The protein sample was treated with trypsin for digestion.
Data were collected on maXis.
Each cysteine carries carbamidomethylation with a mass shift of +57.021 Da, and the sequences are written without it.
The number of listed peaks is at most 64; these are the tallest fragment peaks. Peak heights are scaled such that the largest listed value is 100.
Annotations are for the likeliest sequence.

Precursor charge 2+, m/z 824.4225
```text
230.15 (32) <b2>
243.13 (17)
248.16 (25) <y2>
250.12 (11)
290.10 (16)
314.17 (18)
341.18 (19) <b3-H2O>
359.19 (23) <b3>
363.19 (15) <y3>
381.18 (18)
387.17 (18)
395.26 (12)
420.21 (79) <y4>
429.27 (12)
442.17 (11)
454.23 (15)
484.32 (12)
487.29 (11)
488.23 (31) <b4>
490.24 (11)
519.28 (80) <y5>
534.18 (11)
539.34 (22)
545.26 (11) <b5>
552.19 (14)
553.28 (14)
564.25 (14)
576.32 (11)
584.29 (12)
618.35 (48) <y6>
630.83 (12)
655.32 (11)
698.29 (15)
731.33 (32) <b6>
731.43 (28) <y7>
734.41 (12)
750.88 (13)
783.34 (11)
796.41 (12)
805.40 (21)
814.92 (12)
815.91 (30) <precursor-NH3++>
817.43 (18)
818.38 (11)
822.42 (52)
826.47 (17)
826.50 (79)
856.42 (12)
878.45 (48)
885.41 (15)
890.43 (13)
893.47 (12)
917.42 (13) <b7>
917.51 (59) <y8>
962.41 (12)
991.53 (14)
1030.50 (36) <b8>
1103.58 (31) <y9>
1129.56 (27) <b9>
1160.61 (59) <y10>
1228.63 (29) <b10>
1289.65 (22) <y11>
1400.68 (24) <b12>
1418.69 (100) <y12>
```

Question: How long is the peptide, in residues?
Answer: Residue count: 14.

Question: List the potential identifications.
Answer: TKEEGWWLVVGDTK
Confidence: near certain, 99%